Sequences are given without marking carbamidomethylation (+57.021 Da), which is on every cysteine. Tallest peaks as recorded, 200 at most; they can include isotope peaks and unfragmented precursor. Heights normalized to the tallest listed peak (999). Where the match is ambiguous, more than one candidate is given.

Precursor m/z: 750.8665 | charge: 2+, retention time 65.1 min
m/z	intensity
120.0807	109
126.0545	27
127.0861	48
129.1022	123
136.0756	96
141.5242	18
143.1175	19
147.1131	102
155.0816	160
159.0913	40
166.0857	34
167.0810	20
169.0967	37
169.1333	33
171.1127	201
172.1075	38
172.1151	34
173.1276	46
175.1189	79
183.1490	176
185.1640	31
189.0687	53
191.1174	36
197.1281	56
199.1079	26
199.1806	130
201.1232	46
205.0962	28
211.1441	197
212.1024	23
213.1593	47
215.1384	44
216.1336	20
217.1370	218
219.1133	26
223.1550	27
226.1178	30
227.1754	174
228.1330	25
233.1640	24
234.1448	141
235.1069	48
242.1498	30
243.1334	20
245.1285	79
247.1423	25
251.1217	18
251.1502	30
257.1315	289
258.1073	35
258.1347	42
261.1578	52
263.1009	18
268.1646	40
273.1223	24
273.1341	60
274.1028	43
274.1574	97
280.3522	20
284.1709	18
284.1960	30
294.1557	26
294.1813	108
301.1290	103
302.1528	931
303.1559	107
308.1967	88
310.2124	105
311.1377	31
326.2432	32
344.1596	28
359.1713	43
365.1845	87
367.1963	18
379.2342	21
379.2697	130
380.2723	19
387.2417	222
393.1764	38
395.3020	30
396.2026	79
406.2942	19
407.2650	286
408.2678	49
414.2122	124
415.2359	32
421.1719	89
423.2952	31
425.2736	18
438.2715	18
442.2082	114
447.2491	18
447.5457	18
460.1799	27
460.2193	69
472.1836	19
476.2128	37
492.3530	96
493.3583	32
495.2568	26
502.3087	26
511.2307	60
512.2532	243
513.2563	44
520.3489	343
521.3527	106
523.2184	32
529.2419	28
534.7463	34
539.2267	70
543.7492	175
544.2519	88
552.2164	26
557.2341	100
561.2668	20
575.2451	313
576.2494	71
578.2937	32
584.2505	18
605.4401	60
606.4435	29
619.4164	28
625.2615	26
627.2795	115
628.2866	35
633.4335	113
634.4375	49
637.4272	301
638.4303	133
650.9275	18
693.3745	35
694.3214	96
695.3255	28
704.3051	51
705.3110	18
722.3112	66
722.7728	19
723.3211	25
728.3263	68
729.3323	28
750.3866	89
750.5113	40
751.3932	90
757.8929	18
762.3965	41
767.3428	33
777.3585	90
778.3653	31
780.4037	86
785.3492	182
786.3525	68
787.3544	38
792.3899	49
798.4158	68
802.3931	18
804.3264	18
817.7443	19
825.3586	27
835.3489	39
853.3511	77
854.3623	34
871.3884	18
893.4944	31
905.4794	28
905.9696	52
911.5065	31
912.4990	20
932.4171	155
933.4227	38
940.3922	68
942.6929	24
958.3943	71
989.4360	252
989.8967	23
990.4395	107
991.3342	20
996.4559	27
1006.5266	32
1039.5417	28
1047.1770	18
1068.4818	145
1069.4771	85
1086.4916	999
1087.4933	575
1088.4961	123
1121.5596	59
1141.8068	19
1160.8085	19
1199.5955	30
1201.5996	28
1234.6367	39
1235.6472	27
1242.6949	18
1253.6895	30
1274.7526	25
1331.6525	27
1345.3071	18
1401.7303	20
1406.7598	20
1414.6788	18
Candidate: LGMIPGFGTDFMSK, 0.99
Mods: none; Formula: C68H105N15O19S2; From protein: Signal recognition particle subunit SRP54 (SRP54, P61011); Position in protein: 349-362; Taxon: Homo sapiens
Peak identities: y1 (147.11), y2 (234.14), y3 (365.18), y4 (512.25), y5 (627.28), y6 (728.33), y7 (785.35), y7²⁺ (393.18), y8 (932.42), y9 (989.44), y10 (1086.49), y10²⁺ (543.75), y13²⁺ (694.32), b2 (171.11), b3 (302.15), b4 (415.24), y1-H2O (129.10), y2-H2O (216.13), y7-H2O (767.34), y10-H2O (1068.48), y10-H2O²⁺ (534.75), a2 (143.12), a3 (274.16), a4 (387.24), int IPG (268.16), int GTD (274.10), int PGFG (359.17), int FGTD (421.17), int PGFGT (460.22), int PGFGTD (575.25), Imm-F (120.08), b2 13C (172.12), b3 13C (303.16), y4 13C (513.26), y10²⁺ 13C (544.25), int PGFGTD 13C (576.25), y5 13C (628.29), y6 13C (729.33), y7 13C (786.35), y7 13C2 (787.35), y8 13C (933.42), y9 13C (990.44), y10-H2O 13C (1069.48), y10 13C (1087.49), y10 13C2 (1088.50)

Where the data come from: Organism(s): Homo sapiens. Experimental condition: clinical group: histologically normal; time: adult; material: monocytes; extract: basic reversed-phase peptide fractionation; method: basic reversed-phase fractionation, LTQ Orbitrap Elite; fraction: 06. MS2 fragmentation method: HCD.